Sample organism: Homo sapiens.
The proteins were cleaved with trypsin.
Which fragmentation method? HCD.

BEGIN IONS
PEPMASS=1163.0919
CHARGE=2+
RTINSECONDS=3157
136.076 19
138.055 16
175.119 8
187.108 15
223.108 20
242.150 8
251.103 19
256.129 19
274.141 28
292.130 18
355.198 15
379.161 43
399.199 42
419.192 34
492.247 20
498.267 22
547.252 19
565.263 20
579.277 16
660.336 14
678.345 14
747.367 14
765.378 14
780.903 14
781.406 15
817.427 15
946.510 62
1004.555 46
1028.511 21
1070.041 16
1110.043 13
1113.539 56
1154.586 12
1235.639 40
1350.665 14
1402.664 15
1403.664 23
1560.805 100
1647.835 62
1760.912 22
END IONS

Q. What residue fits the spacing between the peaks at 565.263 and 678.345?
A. Observed 113.082, residue mass 113.084, matched to leucine or isoleucine (L/I).

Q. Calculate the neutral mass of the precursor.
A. Applying (m/z − 1.00728) × 2 yields 2324.169 Da.

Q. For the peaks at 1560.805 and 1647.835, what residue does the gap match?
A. Delta = 87.030; match: serine (S) (residue mass 87.032).

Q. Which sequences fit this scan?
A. SVSYQLSPLDSTTPHTLVHDK 99%

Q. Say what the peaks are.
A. 136.076 imm(Y), 187.108 b2, 223.108 int. SY-CO, 242.150 int. QL, 251.103 int. SY, 256.129 b3-H2O, 274.141 b3, 292.130 int. YQ, 379.161 int. SYQ, 399.199 y3, 419.192 b4-H2O, 492.247 int. SYQL, 498.267 y4, 547.252 b5-H2O, 565.263 b5, 660.336 b6-H2O, 678.345 b6, 747.367 b7-H2O, 765.378 b7, 780.903 y14²⁺, 781.406 y14²⁺ iso1, 946.510 y8, 1070.041 y19²⁺, 1154.586 p-NH3²⁺, 1235.639 y11, 1350.665 y12, 1560.805 y14, 1647.835 y15, 1760.912 y16

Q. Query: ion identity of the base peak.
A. Peak m/z 1560.805 -> y14: the last 14 residues (PLDSTTPHTLVHDK), charge 1+.